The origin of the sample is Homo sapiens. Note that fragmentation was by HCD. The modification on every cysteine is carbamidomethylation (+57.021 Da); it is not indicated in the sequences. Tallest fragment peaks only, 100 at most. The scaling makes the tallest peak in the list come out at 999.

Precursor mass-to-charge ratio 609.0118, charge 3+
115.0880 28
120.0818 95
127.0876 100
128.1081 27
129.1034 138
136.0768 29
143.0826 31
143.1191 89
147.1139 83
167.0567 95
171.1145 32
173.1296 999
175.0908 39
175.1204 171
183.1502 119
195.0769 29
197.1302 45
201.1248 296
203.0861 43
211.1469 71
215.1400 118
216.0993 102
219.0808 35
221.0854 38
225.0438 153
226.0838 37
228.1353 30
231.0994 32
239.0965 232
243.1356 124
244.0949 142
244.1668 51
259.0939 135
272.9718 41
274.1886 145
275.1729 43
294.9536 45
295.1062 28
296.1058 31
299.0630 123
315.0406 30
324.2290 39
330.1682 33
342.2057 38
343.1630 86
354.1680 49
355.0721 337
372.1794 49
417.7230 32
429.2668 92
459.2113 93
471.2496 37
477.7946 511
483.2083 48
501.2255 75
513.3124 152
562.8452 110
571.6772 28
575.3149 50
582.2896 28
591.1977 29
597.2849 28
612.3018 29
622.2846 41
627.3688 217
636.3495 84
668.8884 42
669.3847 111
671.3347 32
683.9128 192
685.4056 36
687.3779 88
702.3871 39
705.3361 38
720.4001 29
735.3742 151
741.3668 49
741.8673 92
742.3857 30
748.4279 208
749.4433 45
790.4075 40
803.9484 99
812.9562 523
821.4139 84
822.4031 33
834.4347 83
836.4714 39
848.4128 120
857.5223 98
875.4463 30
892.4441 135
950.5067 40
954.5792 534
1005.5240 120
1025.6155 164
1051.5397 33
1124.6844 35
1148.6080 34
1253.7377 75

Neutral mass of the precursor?
1824.014 Da, found by subtracting 1.00728 from the m/z and multiplying the difference by 3.

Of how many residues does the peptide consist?
16 residues long.

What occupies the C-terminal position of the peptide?
Arginine [R].

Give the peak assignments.
175.1204 [y1+ +R], 274.1886 [y2+ +V], 857.5223 [y7+], 429.2668 [y7++], 954.5792 [y8+ +P], 477.7946 [y8++], 1025.6155 [y9+ +A], 513.3124 [y9++], 1124.6844 [y10+ +V], 562.8452 [y10++], 1253.7377 [y11+ +E], 627.3688 [y11++], 683.9128 [y12++ +I], 748.4279 [y13++ +E], 812.9562 [y14++ +E], 201.1248 [b2+ +SI], 330.1682 [b3+ +E], 459.2113 [b4+ +E], 803.9484 [y14-H2O++], 173.1296 [a2+], 143.1191 [int(VA-CO)], 171.1145 [int(VA)], 215.1400 [int(IE-CO)], 231.0994 [int(EE-CO)], 243.1356 [int(IE)], 259.0939 [int(EE)], 342.2057 [int(IEV)], 354.1680 [int(IEE-H2O)], 372.1794 [int(IEE)], 471.2496 [int(EIEV)], 501.2255 [int(EEIE)]

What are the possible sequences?
SIEEIEVAPPKTKEVR
ID confidence: 0.99

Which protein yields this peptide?
All-trans-retinol dehydrogenase [NAD(+)] ADH7 (ADH7, P40394), residues 35 to 50.

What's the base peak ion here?
m/z 173.1296 is due to a2+, that is, the first 2 residues (SI), charge 1+, minus CO.

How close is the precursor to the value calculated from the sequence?
The calculated m/z equals 609.0070; accordingly, the error equals +7.8 ppm.

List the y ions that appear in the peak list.
y1, y2, y7, y8, y9, y10, y11, y12, y13 and y14.